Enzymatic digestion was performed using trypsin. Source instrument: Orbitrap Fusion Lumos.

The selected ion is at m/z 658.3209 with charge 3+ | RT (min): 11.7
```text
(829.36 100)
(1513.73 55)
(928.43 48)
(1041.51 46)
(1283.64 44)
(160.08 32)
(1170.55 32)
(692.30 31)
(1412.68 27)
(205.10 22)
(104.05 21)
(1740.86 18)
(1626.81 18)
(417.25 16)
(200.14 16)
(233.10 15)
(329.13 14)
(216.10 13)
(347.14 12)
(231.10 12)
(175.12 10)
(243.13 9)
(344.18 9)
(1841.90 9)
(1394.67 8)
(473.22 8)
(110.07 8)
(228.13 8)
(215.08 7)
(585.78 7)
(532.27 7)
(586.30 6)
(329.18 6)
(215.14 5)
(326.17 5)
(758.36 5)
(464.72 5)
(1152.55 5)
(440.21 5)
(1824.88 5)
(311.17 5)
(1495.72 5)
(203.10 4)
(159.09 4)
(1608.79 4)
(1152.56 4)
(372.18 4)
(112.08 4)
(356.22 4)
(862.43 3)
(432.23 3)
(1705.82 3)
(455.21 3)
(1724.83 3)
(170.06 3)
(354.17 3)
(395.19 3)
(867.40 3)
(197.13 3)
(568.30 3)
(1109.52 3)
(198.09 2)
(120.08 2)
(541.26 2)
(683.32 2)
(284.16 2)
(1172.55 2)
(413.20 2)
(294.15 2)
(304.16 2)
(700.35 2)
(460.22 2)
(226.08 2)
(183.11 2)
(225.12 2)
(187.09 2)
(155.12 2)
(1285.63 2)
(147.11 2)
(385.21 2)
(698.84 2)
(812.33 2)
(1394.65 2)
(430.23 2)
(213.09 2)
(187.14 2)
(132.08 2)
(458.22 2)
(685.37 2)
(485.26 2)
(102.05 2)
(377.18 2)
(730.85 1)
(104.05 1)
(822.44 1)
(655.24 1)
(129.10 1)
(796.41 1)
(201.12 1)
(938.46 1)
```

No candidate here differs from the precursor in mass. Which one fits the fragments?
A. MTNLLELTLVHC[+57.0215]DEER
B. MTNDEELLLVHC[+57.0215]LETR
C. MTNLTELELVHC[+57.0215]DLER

MTNLTELELVHC[+57.0215]DLER (C). b and y ion matches: 9 for A, 6 for B and 20 for C.

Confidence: 0.99
Peak identities: imm E = 102.05, imm M = 104.05, imm H = 110.07, y1 = 175.12, internal LT-CO = 187.14, internal LT-H2O = 197.13, internal TN-H2O = 198.09, internal NL-CO = 200.14, internal TE-CO = 203.10, a2 = 205.10, internal TE-H2O = 213.09, b2-H2O = 215.08, internal LT = 215.14, internal TN = 216.10, internal EL-H2O = 225.12, internal NL = 228.13, internal TE = 231.10, b2 = 233.10, internal EL = 243.13, y2 = 304.16, internal TNL-H2O = 311.17, internal LTE-H2O = 326.17, b3-H2O = 329.13, internal TNL = 329.18, internal LTE = 344.18, b3 = 347.14, internal ELE-H2O = 354.17, internal LEL = 356.22, internal ELE = 372.18, y3 = 417.25, internal TNLT = 430.23, a4 = 432.23, internal NLTE = 458.22, b4 = 460.22, y7²⁺ = 464.72, internal TELE = 473.22, internal ELEL = 485.26, y4 = 532.27, y9²⁺ = 585.78, y5 = 692.30, y6-NH3 = 812.33, y6 = 829.36, y7 = 928.43, y8 = 1041.51, y9-H2O = 1152.55, y9 = 1170.55, y10 = 1283.64, y11-H2O = 1394.67, y11 = 1412.68, y12-H2O = 1495.72, y12 = 1513.73, y13-H2O = 1608.79, y13 = 1626.81, y14 = 1740.86, y15-NH3 = 1824.88, y15 = 1841.90